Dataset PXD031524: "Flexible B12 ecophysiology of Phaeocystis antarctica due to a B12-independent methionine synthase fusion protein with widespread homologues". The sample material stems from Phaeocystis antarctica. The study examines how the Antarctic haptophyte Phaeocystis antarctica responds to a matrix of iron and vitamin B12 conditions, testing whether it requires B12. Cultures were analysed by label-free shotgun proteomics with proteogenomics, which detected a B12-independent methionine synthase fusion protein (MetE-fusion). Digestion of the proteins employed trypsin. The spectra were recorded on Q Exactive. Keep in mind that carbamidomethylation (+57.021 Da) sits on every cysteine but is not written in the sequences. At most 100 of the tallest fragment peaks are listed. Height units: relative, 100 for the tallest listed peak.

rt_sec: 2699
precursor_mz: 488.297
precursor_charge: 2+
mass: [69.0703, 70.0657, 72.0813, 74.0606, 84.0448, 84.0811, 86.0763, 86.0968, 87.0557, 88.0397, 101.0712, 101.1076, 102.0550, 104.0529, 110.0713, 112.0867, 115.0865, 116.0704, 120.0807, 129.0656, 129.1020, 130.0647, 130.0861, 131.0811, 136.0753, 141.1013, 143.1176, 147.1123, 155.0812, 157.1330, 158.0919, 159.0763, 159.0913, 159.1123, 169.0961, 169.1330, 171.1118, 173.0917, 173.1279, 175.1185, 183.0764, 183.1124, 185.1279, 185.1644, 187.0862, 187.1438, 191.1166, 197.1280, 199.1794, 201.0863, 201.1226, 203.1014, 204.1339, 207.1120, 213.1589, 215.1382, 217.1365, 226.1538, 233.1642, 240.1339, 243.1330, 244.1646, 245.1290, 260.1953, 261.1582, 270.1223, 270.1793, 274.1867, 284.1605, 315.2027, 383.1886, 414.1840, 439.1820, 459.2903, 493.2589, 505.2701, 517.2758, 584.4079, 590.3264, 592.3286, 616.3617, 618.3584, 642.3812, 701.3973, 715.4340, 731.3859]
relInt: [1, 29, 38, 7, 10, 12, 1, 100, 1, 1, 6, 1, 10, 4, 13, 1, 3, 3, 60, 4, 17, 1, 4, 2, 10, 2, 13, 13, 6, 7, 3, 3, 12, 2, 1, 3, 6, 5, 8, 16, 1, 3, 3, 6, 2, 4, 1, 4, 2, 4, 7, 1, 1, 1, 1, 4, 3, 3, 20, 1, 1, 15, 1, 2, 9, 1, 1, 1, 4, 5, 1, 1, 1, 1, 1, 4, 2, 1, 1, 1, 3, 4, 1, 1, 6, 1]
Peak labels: 147.11 [y1 +K], 244.16 [y2 +P], 315.20 [y3 +A], 616.36 [y6 +TTV], 715.43 [y7 +V], 261.16 [b2 +FL], 129.10 [y1-H2O], 130.09 [y1-NH3], 226.15 [y2-H2O], 233.16 [a2], 141.10 [internal AP-CO], 143.12 [internal VA-CO], 169.10 [internal AP], 171.11 [internal VA], 173.13 [internal VT-CO], 183.11 [internal VT-H2O], 185.16 [internal LV-CO], 201.12 [internal VT], 203.10 [internal TT], 213.16 [internal LV], 70.07 [P immonium], 72.08 [V immonium], 74.06 [T immonium], 84.08 [K-NH3 immonium], 86.10 [L/I immonium], 101.11 [K immonium], 120.08 [F immonium]
Hits:
  FLVTTVAPK - 0.98
Molecular formula: C47H78N10O12 | Calculated mass: 974.5801 Da | Matched intensity: 67% | Backbone bonds with an ion: 5 of 8 | Protein match: Alpha/beta hydrolase (PANT1444_LOCUS3322, A0A7S0E5S1) | Location: 16-24 | Protein's organism: Phaeocystis antarctica | Measured neutral mass: 974.579 Da | Stretches of unproven order: F1-L2, T4-V6